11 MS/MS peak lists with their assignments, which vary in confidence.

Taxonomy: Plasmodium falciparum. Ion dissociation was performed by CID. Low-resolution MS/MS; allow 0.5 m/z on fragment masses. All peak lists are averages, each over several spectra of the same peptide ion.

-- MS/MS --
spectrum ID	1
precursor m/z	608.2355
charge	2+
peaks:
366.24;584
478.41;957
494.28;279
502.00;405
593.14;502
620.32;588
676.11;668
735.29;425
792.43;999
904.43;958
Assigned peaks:
y(10)	904.43
Possible sequences:
- GSS[Phospho]LGDGSGAGDR 30%
- GS[Phospho]SLGDGSGAGDR 20%
- GSSLGDGS[Phospho]GAGDR 5%
- something unlisted 45%

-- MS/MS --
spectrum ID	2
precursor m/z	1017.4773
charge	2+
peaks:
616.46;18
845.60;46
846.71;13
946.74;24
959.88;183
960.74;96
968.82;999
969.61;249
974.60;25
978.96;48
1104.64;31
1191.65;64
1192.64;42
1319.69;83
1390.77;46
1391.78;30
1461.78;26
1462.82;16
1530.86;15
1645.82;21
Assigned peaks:
y(5)	616.46
y(8) +SAA	845.60
y(10) +MQ	1104.64
y(11) +S	1191.65
y(13) +GA	1319.69
y(14) +A	1390.77
y(15) +A	1461.78
b(16)	1645.82
y(16)-H3PO4	1530.86
precursor-H3PO4^2+	968.82
y(8) 13C	846.71
y(11) 13C	1192.64
y(14) 13C	1391.78
y(15) 13C	1462.82
Possible sequences:
- YKNS[Phospho]AAGASMQSAANITLR 80%
- Y[Phospho]KNSAAGASMQSAANITLR 15%

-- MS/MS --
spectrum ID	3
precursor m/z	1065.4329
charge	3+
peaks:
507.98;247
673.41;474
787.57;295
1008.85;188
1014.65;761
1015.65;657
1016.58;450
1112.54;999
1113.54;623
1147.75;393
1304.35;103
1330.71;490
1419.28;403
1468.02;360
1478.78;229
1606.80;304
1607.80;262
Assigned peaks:
y(9)	1112.54
y(23)^2+	1468.02
b(10)	1330.71
b(12) +FE	1606.80
y(6)-H3PO4	673.41
y(9)-H3PO4^2+	507.98
b(21)-H3PO4^2+	1304.35
y(16)^2+ or y(9)-H3PO4	1014.65
y(9) 13C	1113.54
b(12) 13C	1607.80
Possible sequences:
- FLNNYFHAC[Carbamidomethyl]YFEC[Carbamidomethyl]SDNPMLS[Phospho]NDISR 50%
- FLNNYFHAC[Carbamidomethyl]YFEC[Carbamidomethyl]SDNPMLSNDIS[Phospho]R 40%

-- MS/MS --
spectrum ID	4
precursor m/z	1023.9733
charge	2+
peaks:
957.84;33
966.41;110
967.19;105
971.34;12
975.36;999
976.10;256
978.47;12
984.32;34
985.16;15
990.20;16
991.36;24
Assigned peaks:
precursor-H3PO4^2+	975.36
Possible sequences:
- RQS[Phospho]KNFVEEEFINGNR 60%
- something unlisted 40%

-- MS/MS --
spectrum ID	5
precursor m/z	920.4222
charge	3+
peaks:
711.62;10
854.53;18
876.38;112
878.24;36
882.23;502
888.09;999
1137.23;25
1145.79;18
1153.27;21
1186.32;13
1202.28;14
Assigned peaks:
y(22)^3+	882.23
b(8)	854.53
y(19)-H3PO4^2+	1153.27
y(22)-H2O^3+	876.38
b(20)-H3PO4^2+	1137.23
precursor-H3PO4^3+	888.09
Possible sequences:
- DGAIINNRPS[Phospho]SDEEYKEEKDKNK 30%
- DGAIINNRPSS[Phospho]DEEYKEEKDKNK 25%
- DGAIINNRPSSDEEY[Phospho]KEEKDKNK 5%
- something unlisted 40%

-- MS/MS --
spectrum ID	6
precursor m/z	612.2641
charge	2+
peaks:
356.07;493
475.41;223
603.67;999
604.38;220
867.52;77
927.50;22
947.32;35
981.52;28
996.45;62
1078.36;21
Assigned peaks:
y(4)	475.41
y(5) +E	604.38
y(3)-H2O	356.07
precursor-H2O^2+	603.67
Possible sequences:
- NNEM[Oxidation]DETINK 60%
- something unlisted 40%

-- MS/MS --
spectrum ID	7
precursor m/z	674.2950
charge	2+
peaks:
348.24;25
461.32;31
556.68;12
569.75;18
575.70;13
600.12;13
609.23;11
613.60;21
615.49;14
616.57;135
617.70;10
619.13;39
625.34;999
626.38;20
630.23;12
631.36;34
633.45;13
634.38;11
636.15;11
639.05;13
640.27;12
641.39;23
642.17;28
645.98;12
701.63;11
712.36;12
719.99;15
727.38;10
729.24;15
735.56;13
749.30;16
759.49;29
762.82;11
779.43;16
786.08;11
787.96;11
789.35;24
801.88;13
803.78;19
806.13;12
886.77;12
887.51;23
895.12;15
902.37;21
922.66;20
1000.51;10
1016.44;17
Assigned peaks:
y(3) +NSK	348.24
y(4) +L	461.32
y(6) +GL	631.36
y(7) +Q	759.49
b(7)	887.51
b(5)-H3PO4	619.13
b(7)-H3PO4	789.35
b(8)-H3PO4	902.37
precursor-H3PO4^2+	625.34
Possible sequences:
- [Acetyl]-S[Phospho]SEYQGLLNSK 80%
- [Acetyl]-SS[Phospho]EYQGLLNSK 15%

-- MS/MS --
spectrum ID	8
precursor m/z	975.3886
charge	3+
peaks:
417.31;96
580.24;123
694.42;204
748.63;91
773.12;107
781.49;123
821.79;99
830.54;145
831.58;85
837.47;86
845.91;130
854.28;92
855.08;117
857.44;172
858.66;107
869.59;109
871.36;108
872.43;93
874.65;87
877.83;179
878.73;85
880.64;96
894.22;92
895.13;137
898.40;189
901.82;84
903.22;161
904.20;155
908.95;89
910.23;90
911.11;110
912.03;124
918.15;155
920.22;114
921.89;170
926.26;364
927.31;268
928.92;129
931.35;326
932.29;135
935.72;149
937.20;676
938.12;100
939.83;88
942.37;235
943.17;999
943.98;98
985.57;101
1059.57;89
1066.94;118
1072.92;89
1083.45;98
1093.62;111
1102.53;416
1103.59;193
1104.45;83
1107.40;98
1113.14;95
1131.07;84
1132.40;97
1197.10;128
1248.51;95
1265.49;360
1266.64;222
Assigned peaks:
y(3) +QNR	417.31
y(4) +Y	580.24
y(5) +N	694.42
y(6) +Y	857.44
y(8) +MN	1102.53
y(9) +Y	1265.49
y(13)^2+	877.83
b(9)	1083.45
b(14)^2+	830.54
b(15)^2+ +Y	912.03
y(9)-NH3	1248.51
b(8)-H3PO4	871.36
b(14)-H3PO4^2+	781.49
b(18)-H3PO4^2+	1066.94
b(17)-H3PO4^2+ or b(9)-H3PO4	985.57
precursor-H3PO4^3+	943.17
y(8) 13C	1103.59
y(9) 13C	1266.64
Possible sequences:
- MGS[Phospho]QDKNQNSNNNFYMNYNYQNR 80%
- MGSQDKNQNS[Phospho]NNNFYMNYNYQNR 10%

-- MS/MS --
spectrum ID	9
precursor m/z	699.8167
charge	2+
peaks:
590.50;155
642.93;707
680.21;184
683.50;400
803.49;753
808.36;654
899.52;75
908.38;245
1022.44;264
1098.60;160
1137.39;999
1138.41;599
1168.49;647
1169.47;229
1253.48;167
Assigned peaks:
y(7)	803.49
y(9) +T[Phospho]N	1098.60
y(11)^2+ +VS	642.93
b(10)	1137.39
y(8)-H2O	899.52
b(6)-NH3	680.21
b(10) 13C	1138.41
Possible sequences:
- NVST[Phospho]NTNINVDK 40%
- NVS[Phospho]TNTNINVDK 35%
- NVSTNT[Phospho]NINVDK 15%

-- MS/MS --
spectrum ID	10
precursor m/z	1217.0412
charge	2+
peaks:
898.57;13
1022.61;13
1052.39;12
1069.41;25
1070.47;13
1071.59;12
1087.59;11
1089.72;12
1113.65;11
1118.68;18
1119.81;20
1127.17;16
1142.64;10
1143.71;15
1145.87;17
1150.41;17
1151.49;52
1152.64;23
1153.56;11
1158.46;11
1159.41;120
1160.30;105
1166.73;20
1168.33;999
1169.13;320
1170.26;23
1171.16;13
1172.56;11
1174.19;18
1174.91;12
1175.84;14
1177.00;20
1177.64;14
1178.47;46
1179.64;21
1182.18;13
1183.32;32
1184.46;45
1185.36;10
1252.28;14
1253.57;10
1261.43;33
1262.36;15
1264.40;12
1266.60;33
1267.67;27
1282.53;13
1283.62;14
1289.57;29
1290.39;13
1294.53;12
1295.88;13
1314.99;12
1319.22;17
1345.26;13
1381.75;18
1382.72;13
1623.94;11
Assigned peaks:
y(9)	1151.49
y(10) +D	1266.60
b(9)-H3PO4	1069.41
b(10)-H3PO4	1184.46
precursor-H3PO4^2+	1168.33
b(9)-H3PO4 13C	1070.47
y(9) 13C	1152.64
b(10)-H3PO4 13C	1185.36
y(10) 13C	1267.67
Possible sequences:
- RIS[Phospho]MQNLEDDETQVEYINR 90%
Bond coverage: 2 of 18
Order taken from the database: R1-D9, E11-R19

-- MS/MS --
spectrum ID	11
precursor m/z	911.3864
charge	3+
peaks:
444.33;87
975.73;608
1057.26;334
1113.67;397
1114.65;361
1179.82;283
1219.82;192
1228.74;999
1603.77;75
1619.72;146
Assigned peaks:
y(4)	444.33
y(9)	1113.67
y(16)^2+	975.73
y(17)^2+ +Y	1057.26
y(20)^2+ +NDN	1228.74
b(13)	1619.72
y(20)-H3PO4^2+	1179.82
y(20)-H2O^2+	1219.82
Possible sequences:
- YINDNYYNNNSMIPNKYS[Phospho]PDGR 55%
- something unlisted 45%